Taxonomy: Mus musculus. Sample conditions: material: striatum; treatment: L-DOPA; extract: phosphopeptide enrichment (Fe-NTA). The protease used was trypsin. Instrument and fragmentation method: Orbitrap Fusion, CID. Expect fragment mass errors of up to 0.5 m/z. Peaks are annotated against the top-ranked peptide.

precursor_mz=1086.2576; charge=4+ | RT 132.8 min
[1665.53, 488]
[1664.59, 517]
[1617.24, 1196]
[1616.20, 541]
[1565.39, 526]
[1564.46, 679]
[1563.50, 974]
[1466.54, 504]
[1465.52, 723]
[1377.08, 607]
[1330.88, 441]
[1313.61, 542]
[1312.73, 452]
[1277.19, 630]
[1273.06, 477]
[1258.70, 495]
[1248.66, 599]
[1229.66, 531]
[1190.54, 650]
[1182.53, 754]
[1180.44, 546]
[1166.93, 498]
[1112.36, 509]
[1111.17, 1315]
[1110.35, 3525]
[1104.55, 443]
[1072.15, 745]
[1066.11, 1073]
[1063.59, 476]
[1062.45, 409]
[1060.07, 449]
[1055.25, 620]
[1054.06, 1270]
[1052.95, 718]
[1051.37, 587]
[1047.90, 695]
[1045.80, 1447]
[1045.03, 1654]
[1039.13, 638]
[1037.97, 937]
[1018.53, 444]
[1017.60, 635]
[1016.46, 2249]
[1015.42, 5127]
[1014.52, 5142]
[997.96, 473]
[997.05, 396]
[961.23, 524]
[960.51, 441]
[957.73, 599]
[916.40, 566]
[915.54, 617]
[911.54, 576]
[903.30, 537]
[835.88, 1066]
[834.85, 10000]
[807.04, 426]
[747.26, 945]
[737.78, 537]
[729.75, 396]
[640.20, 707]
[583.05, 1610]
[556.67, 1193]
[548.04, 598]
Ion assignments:
y8^2 583.05
y13^2 834.85
y15^2 +AT(ph) 960.51
y21^2 1312.73
y27^3 1110.35
b5 747.26
b7 +PA 915.54
b8 +V 1014.52
y15-H3PO4^2 911.54
b18-H3PO4^2 1047.90
Best hit: (tmt)-TVSETPAVPPVS(ph)EDEDDDDDAT(ph)PPPVIAPRPEHTK(tmt)
Probability correct: 80%
Other contenders: (tmt)-TVSETPAVPPVS(ph)EDEDDDDDATPPPVIAPRPEHT(ph)K(tmt) (10%)
From protein: non-specific serine/threonine protein kinase (Pak1, G5E884); Residues: 163-197